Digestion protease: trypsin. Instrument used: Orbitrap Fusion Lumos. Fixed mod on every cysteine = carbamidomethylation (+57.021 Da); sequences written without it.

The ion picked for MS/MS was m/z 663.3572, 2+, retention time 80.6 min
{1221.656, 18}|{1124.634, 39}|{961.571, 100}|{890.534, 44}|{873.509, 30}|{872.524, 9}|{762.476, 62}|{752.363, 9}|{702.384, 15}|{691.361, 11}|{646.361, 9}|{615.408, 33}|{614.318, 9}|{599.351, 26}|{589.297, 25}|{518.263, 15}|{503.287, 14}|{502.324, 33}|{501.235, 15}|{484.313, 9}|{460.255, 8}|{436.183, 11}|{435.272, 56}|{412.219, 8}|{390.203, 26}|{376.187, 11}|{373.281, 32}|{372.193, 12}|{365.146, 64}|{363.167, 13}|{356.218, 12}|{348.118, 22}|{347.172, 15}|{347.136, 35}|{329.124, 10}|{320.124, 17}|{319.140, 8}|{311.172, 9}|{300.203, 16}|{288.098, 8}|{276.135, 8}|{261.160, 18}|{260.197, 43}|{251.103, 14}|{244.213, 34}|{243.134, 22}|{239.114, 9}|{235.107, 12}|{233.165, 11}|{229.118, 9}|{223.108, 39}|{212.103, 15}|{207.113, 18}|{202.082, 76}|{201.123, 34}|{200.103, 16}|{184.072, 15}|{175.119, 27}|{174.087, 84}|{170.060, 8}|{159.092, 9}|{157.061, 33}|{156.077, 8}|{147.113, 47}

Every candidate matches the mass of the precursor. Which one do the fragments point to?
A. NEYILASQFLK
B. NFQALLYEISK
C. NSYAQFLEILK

The answer is C. Counting the matched b and y ions gives 2 for A, 1 for B and 12 for C.

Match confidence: 99%
Assigned peaks:
m/z 147.113: y1
m/z 174.087: a2
m/z 184.072: b2-H2O
m/z 200.103: int AQ
m/z 202.082: b2
m/z 207.113: int YA-CO
m/z 223.108: int SY-CO
m/z 233.165: int FL-CO
m/z 235.107: int YA
m/z 243.134: int LE
m/z 251.103: int SY
m/z 260.197: y2
m/z 261.160: int FL
m/z 276.135: int QF
m/z 347.136: b3-H2O
m/z 347.172: int AQF
m/z 348.118: b3-NH3
m/z 356.218: int LEI
m/z 363.167: int YAQ
m/z 365.146: b3
m/z 372.193: int FLE-H2O
m/z 373.281: y3
m/z 390.203: int FLE
m/z 436.183: b4
m/z 460.255: int AQFL
m/z 484.313: y4-H2O
m/z 502.324: y4
m/z 503.287: int FLEI
m/z 518.263: int QFLE
m/z 615.408: y5
m/z 762.476: y6
m/z 872.524: y7-H2O
m/z 873.509: y7-NH3
m/z 890.534: y7
m/z 961.571: y8
m/z 1124.634: y9